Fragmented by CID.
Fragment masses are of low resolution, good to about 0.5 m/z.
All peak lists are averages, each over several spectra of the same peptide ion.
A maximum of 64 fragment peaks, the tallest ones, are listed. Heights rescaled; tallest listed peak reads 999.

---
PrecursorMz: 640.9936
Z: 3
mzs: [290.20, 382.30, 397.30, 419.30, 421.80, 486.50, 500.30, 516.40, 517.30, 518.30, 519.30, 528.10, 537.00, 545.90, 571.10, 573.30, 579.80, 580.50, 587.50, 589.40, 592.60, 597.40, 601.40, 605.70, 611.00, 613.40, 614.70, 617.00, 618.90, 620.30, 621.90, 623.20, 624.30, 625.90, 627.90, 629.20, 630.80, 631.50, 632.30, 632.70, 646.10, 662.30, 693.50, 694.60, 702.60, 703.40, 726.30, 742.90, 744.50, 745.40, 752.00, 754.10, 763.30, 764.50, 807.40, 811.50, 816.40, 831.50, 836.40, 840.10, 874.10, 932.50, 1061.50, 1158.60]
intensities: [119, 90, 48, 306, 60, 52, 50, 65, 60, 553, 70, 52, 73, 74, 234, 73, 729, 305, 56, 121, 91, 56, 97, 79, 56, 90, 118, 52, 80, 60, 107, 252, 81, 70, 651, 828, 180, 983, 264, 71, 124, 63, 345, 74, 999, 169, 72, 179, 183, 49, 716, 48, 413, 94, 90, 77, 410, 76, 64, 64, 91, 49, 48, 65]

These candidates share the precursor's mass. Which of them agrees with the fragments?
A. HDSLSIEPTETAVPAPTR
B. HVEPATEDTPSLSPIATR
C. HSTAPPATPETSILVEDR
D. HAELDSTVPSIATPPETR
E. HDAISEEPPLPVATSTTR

Option: C; peptide: HSTAPPATPETSILVEDR. Count the b and y ions that match: 2 for A, 5 for B, 22 for C, 6 for D and 2 for E.

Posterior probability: 0.99
What each peak is:
702.60  b14++
631.50  y5+
579.80  y10++
752.00  b15++
518.30  y4+
763.30  y14++ or b8+
816.40  b16++
693.50  b14-H2O++
419.30  y3+
571.10  y10-H2O++
744.50  y6+
630.80  y11++
742.90  b15-H2O++
646.10  b13++
589.40  b12++
290.20  y2+
874.10  b17++
807.40  b16-H2O++
613.40  y5-H2O+
382.30  b8++
831.50  y7+
545.90  b11++
573.30  b6-H2O+
519.30  y4+ iso1
1158.60  y10+
662.30  b7+
421.80  b9-H2O++
500.30  y4-H2O+
932.50  y8+
397.30  b4+
1061.50  y9+